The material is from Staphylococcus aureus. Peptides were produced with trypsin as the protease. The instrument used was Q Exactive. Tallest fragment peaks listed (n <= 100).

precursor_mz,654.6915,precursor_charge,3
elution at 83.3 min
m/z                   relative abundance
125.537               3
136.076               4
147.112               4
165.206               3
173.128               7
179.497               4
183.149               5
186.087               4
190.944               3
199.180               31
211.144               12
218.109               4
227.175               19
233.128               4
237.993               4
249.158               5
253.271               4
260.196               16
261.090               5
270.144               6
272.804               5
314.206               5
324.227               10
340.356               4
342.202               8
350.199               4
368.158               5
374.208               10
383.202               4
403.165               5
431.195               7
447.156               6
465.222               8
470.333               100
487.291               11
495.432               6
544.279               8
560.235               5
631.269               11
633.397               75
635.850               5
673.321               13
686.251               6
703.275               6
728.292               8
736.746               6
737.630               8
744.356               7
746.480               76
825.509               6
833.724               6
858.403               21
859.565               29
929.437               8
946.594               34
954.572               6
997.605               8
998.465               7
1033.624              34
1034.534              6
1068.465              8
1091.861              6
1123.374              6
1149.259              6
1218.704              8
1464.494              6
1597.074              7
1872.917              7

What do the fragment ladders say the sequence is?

Charge 3+ and m/z 654.6915 put the neutral mass of the precursor at 1961.053 Da.

y ions, from the C-terminus, starting at water plus a proton (19.018):
y1 147.112: +128.094 = K
y2 260.196: +113.084 = L/I
y4 470.333: +210.137 = a mass that would fit L/I + P
y5 633.397: +163.064 = Y
y6 746.480: +113.083 = L/I
y7 859.565: +113.085 = L/I
y8 946.594: +87.029 = S
y9 1033.624: +87.030 = S
y11 1218.704: +185.080 = a mass that would fit A + N, or G + Q
Whole peptide (MH+) minus the last y ion: 743.36 = an open gap

The b ions, taken from the N-terminus, build up from a proton (1.007):
b2 227.175: +226.168 = a gap consistent with L/I + L/I
b3 342.202: +115.027 = D
b5 544.279: +202.077 = a mass that would fit A + M, or C + V, or D + S, or T + T
b6 673.321: +129.042 = E
b7 744.356: +71.035 = A
b8 858.403: +114.047 = N
b9 929.437: +71.034 = A

Putting the steps together: [gap 226.168]D[gap 202.077]EANASSLLY[gap 210.137]LK. This is not a full sequence. L is written for L/I.

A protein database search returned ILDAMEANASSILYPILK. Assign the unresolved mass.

The gap of 226.168 is IL, calculated 226.168.
The gap of 202.077 is AM, calculated 202.078.
The gap of 210.137 is PI, calculated 210.137.
Total: 1961.054 Da calculated, 1961.053 Da from the precursor.

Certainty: firm
Assignments: 136.076 (imm Y); 147.112 (y1); 183.149 (PI-CO internal); 186.087 (AN internal); 199.180 (a2); 211.144 (PI internal); 227.175 (b2); 260.196 (y2); 261.090 (ME internal); 314.206 (a3); 324.227 (PIL internal); 342.202 (b3); 374.208 (LYP internal); 403.165 (AMEA internal); 431.195 (LDAM internal); 447.156 (DAME internal); 470.333 (y4); 487.291 (ILYP internal); 544.279 (b5); 633.397 (y5); 673.321 (b6); 744.356 (b7); 746.480 (y6); 858.403 (b8); 859.565 (y7); 929.437 (b9); 946.594 (y8); 998.465 (b10-H2O); 1033.624 (y9); 1218.704 (y11)